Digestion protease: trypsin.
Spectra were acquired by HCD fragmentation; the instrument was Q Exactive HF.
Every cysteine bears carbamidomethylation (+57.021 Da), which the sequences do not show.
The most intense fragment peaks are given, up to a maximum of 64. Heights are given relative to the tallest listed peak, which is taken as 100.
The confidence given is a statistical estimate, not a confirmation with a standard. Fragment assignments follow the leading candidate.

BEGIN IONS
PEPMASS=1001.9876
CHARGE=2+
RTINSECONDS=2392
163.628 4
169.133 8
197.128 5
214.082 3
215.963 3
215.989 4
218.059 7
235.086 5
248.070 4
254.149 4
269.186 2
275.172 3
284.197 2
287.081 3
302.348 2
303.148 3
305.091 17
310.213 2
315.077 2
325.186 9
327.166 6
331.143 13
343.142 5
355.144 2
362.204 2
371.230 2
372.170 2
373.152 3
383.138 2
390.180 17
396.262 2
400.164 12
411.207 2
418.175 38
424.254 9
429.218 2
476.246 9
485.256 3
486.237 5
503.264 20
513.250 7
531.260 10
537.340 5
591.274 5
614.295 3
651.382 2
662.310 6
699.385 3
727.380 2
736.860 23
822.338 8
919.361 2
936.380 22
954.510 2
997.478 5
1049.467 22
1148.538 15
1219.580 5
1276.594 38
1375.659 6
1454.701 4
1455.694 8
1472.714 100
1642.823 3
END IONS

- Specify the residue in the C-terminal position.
  Lysine (K).

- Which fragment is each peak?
  169.133 = PV-CO internal, 197.128 = PV internal, 218.059 = CG internal, 248.070 = SC internal, 254.149 = PVG internal, 275.172 = y3, 284.197 = AVI internal, 287.081 = SCG-H2O internal, 305.091 = SCG internal, 310.213 = LPV internal, 325.186 = PVGA internal, 331.143 = CGL internal, 343.142 = b3-H2O, 362.204 = y4, 390.180 = a4, 400.164 = b4-H2O, 418.175 = b4, 424.254 = PVGAV internal, 476.246 = y5, 503.264 = a5, 513.250 = b5-H2O, 531.260 = b5, 537.340 = PVGAVI internal, 591.274 = y6, 662.310 = y7, 699.385 = a7, 727.380 = b7, 736.860 = y15++, 822.338 = y8, 919.361 = y9-NH3, 936.380 = y9, 954.510 = b10, 1049.467 = y10, 1148.538 = y11, 1219.580 = y12, 1276.594 = y13, 1375.659 = y14, 1454.701 = y15-H2O, 1455.694 = y15-NH3, 1472.714 = y15, 1642.823 = y17

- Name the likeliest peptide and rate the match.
  - ISCGLPVGAVINCADNSGAK (very strong)

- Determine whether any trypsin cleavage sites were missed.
  No missed sites.

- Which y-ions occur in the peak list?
  y3, y4, y5, y6, y7, y8, y9, y10, y11, y12, y13, y14, y15 and y17.

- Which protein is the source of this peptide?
  Ribosomal protein L14p/L23e (QR46_4628, A0A132NMU8), residues 17 to 36.